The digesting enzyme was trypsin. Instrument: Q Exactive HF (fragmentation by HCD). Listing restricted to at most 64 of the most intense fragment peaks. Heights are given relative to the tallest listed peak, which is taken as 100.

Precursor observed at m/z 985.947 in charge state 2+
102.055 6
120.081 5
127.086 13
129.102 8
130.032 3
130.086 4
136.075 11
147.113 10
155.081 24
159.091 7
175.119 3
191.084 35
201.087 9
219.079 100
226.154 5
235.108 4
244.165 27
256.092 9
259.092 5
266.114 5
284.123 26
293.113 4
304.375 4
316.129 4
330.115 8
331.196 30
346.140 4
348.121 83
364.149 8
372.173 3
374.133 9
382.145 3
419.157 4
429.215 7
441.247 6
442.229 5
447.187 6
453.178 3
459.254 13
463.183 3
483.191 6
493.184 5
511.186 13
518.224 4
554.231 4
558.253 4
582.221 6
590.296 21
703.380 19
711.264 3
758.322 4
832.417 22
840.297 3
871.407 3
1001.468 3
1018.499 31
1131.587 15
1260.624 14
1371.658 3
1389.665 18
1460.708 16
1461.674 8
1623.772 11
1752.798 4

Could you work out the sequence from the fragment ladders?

Neutral precursor mass: 1969.879 Da, from m/z 985.947 at charge 2+.

y series, read from the C-terminus, starting from water plus a proton (19.018):
y1 147.113: +128.095 = K
y2 244.165: +97.052 = P
y3 331.196: +87.031 = S
y4 459.254: +128.058 = Q
y5 590.296: +131.042 = M
y6 703.380: +113.084 = L/I
y7 832.417: +129.037 = E
y8 1018.499: +186.082 = W
y9 1131.587: +113.088 = L/I
y10 1260.624: +129.037 = E
y11 1389.665: +129.041 = E
y12 1460.708: +71.043 = A
y13 1623.772: +163.064 = Y
y14 1752.798: +129.026 = E
From the last y ion to the intact peptide (MH+): 218.09 = a gap consistent with A + F, or A + M(+15.99), or M + S

b series from the N-terminal end, starting value H+ (1.007):
b2 219.079: +218.072 = a gap consistent with A + M(+15.99), or M + S
b3 348.121: +129.042 = E
b4 511.186: +163.065 = Y
b5 582.221: +71.035 = A
b6 711.264: +129.043 = E
b7 840.297: +129.033 = E

Sequence with mass gaps: (218.072 Da)EYAEELWELMQSPK. Each L may be isoleucine.

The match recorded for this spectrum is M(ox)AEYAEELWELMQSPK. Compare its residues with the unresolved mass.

The gap of 218.072 is M(ox)A, calculated 218.073.
The whole peptide comes to 1969.880 Da, against 1969.879 measured.

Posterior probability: 99%
Labelled peaks: {"b2": 219.079, "b3": 348.121, "a2": 191.084, "y8": 1018.499, "y3": 331.196, "y2": 244.165, "b3-64": 284.123, "b2-64": 155.081, "y7": 832.417, "y5": 590.296, "y6": 703.380, "y11": 1389.665, "y12": 1460.708, "y9": 1131.587, "y10": 1260.624, "y4": 459.254, "b4": 511.186, "y13": 1623.772, "immonium Y": 136.075, "y1": 147.113, "int AE": 201.087, "y1-18": 129.102, "int AEY": 364.149, "b3-18": 330.115, "immonium W": 159.091, "int ELW": 429.215, "b5": 582.221, "immonium E": 102.055, "b4-64": 447.187, "y4-18": 441.247, "a4": 483.191, "y4-17": 442.229, "y2-18": 226.154, "int EE": 259.092, "int WE": 316.129, "int AEY-18": 346.140, "int YA": 235.108, "int EY": 293.113, "int EELW": 558.253, "y1-17": 130.086, "b5-64": 518.224, "y14": 1752.798, "y11-18": 1371.658, "y8-17": 1001.468, "b6": 711.264, "int EEL": 372.173, "b7": 840.297}